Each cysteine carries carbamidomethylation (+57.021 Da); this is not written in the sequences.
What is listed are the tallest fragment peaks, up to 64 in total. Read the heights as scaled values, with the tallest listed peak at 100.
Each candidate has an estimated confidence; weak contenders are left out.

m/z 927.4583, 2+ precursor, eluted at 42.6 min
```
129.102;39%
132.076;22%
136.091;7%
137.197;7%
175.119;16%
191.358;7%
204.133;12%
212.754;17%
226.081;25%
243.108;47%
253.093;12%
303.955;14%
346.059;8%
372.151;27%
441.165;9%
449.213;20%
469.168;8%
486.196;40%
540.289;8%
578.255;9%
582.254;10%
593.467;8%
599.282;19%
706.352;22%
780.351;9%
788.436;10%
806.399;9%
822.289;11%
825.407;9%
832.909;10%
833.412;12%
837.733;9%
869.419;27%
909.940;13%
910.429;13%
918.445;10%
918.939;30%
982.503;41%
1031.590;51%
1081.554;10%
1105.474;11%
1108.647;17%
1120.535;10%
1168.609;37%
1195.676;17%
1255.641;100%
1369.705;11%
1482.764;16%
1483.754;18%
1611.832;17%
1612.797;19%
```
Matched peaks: 204.13 [y2], 449.21 [y4], 578.26 [y5], 706.35 [y6], 869.42 [y7], 982.50 [y8], 1081.55 [y9], 1168.61 [y10], 1255.64 [y11], 1482.76 [y13], 1611.83 [y14], 806.40 [y14(2+)], 243.11 [b2], 372.15 [b3], 486.20 [b4], 599.28 [b5], 129.10 [y1-H2O], 226.08 [b2-NH3], 469.17 [b4-NH3], 582.25 [b5-NH3], 918.45 [precursor-H2O(2+)], 918.94 [precursor-NH3(2+)]
Suggested sequence: NQENISSVLYKENMGK
Estimated probability: 50%
Other possibilities: NQENLSSVLYKENMGK [50%]

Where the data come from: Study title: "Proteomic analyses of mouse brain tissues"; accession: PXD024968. Sample from Mus musculus. Enzyme: trypsin. Note that the data were acquired on Q Exactive HF with HCD fragmentation.